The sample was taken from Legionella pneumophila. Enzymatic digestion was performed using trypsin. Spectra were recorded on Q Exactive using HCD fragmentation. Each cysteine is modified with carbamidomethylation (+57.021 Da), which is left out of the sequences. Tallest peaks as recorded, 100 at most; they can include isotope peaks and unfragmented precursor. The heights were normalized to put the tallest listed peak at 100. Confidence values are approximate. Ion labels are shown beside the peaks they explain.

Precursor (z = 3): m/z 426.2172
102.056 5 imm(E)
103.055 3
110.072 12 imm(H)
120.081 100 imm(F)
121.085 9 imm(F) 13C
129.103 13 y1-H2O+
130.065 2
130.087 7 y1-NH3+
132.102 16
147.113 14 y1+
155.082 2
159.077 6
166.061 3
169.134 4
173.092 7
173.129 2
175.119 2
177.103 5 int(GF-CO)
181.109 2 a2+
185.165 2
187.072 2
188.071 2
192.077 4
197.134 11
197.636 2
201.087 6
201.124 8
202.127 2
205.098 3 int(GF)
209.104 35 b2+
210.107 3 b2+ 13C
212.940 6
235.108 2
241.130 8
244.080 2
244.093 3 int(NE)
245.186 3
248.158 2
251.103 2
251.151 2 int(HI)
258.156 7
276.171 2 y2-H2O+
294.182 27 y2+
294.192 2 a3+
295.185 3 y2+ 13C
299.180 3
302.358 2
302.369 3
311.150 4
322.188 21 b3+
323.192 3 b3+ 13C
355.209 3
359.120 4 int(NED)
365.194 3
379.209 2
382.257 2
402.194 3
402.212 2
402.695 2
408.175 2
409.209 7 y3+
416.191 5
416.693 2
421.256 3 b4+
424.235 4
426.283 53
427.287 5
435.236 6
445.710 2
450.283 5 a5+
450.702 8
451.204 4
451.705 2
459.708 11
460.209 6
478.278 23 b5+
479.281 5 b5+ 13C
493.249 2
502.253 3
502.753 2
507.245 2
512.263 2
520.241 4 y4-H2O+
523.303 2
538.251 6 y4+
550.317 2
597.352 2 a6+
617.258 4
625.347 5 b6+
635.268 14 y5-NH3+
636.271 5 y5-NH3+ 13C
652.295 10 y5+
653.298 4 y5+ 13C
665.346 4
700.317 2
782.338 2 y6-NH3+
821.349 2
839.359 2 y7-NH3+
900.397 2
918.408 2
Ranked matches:
- AHIVGFNEDFK	near certain
Mods: none; Precursor mass error: +3.9 ppm; Intensity explained: 57%; Bonds covered: 9 of 10; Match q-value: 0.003; Observed mass: 1275.630 Da; Specificity: one end was not made by the enzyme; Stretches of unproven order: A1-H2